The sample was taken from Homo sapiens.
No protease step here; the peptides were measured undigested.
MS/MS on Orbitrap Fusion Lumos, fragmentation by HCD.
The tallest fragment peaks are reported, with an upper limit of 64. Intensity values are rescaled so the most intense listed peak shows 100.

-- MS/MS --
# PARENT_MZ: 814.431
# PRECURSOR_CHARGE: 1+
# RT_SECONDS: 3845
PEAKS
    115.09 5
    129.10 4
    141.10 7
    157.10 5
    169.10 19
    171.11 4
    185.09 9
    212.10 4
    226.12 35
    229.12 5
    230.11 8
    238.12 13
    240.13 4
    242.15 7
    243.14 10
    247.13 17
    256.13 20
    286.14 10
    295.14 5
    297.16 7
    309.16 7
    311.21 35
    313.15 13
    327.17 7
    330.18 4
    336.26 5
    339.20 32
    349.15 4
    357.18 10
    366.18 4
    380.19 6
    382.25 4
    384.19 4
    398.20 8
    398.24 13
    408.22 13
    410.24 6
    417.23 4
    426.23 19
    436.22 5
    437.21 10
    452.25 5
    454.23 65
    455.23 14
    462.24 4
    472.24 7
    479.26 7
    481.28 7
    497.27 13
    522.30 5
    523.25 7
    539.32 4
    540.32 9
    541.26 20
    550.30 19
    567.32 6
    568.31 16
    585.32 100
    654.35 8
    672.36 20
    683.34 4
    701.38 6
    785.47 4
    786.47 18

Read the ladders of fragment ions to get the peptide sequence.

The precursor at m/z 814.431, charge 1+, has a neutral mass of 813.424 Da.

Start at 19.018 (water plus a proton) and follow the y series from the C-terminus:
y2 247.13: +228.11 = possibly D + L/I, or E + V, or M + P
y4 417.23: +170.10 = possibly A + V, or G + L/I
y6 585.32: +168.09 = possibly A + P
y7 672.36: +87.04 = S
Beyond the last y ion, up to the whole peptide (MH+): 142.07 = a mass that would fit A + A

Reading from the N-terminal end, the b series starts at a proton (1.007):
b? 230.11: +229.10 = possibly Q + T
b? 327.17: +97.06 = P
b? 398.20: +71.03 = A
b? 455.23: +57.03 = G
b? 568.31: +113.08 = L/I
b? 683.34: +115.03 = D
Last b ion to MH+ minus water: 113.08 = L/I

Sequence with mass gaps: (142.07 Da)SPAGLDL. I and L are not distinguished.

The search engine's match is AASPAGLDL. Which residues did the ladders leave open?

142.07 Da is AA, whose residues add up to 142.074.
Its calculated mass is 813.423 Da, and the precursor gives 813.424.

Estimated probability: 99%
Annotation:
585.32,y6
454.23,internal PAGLD
226.12,internal PAG
339.20,internal PAGL
256.13,internal ASP
672.36,y7
550.30,b7-H2O
247.13,y2
568.31,b7
455.23,b6
238.12,internal ASP-H2O
313.15,internal SPAG
286.14,internal GLD
357.18,internal AGLD
437.21,b6-H2O
540.32,a7
230.11,b3
398.20,b5
654.35,y7-H2O
327.17,b4
309.16,b4-H2O
242.15,internal AGL
380.19,b5-H2O
567.32,y6-H2O
115.09,a2
229.12,y2-H2O
683.34,b8
417.23,y4